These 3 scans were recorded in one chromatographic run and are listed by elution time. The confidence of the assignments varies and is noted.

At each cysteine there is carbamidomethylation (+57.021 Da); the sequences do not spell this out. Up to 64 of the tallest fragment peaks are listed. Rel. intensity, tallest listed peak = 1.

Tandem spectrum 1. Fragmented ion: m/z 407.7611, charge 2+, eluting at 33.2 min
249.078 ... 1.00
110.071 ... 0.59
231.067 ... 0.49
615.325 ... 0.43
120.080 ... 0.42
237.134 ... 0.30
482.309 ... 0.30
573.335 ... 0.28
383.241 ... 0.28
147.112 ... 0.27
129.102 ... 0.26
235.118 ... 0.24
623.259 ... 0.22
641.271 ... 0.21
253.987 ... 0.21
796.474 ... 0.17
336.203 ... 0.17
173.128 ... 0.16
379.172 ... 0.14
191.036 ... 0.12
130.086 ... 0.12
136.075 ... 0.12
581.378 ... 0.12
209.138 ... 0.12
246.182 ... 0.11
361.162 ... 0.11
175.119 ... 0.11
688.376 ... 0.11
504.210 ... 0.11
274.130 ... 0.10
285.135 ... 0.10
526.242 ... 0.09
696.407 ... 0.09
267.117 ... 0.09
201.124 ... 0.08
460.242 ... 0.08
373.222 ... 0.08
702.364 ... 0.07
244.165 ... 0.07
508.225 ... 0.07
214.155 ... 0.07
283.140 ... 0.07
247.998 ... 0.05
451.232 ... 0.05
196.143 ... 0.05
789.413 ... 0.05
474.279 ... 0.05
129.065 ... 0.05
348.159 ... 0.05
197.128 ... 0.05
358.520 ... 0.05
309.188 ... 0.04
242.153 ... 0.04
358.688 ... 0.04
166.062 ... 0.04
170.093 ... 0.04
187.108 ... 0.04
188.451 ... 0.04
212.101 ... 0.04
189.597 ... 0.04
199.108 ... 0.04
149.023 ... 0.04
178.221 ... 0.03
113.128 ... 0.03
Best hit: unassigned

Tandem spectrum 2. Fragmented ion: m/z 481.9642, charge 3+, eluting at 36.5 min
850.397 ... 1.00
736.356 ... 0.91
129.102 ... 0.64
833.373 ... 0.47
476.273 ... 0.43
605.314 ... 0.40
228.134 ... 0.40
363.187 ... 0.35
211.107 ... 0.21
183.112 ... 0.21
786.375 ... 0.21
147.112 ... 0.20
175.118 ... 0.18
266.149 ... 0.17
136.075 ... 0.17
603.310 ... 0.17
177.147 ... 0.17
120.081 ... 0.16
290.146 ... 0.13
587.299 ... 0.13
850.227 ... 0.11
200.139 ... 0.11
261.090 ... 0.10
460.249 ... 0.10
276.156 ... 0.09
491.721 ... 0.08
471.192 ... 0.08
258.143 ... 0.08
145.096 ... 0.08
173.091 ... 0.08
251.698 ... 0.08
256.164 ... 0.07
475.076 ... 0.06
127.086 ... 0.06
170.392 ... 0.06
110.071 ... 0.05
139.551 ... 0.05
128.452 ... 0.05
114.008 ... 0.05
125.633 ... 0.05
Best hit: unknown

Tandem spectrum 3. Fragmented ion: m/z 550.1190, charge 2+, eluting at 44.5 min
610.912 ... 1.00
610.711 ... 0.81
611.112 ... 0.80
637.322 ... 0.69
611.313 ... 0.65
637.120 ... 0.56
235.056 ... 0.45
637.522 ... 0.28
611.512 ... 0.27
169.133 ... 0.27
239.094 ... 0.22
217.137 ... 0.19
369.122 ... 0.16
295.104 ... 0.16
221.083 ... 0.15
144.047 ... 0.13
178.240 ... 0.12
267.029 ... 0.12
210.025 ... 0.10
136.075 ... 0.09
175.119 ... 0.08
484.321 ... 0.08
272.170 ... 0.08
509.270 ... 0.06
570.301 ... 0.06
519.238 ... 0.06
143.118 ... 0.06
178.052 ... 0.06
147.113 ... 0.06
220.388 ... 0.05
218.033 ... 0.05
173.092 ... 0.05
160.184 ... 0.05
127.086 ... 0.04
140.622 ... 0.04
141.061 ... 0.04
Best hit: not identified

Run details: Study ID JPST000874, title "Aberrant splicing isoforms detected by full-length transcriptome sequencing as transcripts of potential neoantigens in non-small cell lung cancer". Sample from Homo sapiens. Full-length cDNA long-read sequencing of lung adenocarcinoma cell lines was used to catalogue aberrant splicing isoforms and potential neoantigens. Shotgun proteomics of 11 non-small cell lung cancer cell lines, searched against cell-line-specific isoform databases, validated translation of isoform-specific peptides. Sample details: material: cultured cells; health: non-small cell lung cancer; strain: VMRC-LCD; extract: tryptic peptides, SCX-StageTip fractionated. Protease for the digest: trypsin. Instrument used: Orbitrap Fusion Lumos.